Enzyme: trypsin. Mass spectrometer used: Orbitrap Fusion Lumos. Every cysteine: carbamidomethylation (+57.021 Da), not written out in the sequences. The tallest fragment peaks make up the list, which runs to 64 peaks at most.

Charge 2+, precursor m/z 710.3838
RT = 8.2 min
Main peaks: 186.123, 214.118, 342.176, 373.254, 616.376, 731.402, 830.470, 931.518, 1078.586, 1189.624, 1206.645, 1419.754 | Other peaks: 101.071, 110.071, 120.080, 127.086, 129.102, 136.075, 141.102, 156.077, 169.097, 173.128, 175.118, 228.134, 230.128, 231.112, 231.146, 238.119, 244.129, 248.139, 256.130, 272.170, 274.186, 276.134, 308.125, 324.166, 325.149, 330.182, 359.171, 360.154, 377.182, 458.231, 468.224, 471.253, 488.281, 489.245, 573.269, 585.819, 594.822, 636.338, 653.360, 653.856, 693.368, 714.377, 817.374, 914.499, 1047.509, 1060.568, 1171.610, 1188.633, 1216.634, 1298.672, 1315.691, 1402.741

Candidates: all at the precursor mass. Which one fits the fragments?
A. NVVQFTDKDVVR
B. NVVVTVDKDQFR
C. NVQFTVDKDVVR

Candidate C.

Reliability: confident, 99%
What each peak is: {"y1": 175.118, "y2": 274.186, "y3": 373.254, "y4": 488.281, "y5": 616.376, "y6": 731.402, "y7": 830.470, "y8": 931.518, "y9": 1078.586, "y10": 1206.645, "y11(2+)": 653.360, "b2": 214.118, "b3": 342.176, "b4": 489.245, "b9": 1047.509, "y4-17": 471.253, "y6-17": 714.377, "y8-17": 914.499, "y9-18": 1060.568, "y10-18": 1188.633, "y10-17": 1189.624, "y10-18(2+)": 594.822, "b3-18": 324.166, "b3-17": 325.149, "b5-17": 573.269, "b8-17(2+)": 458.231, "a2": 186.123, "precursor": 1419.754, "internal-VQ": 228.134, "internal-DK": 244.129, "internal-QF-28": 248.139, "internal-QF": 276.134, "internal-QFT-18": 359.171, "internal-QFT": 377.182, "Q immonium": 101.071, "F immonium": 120.080}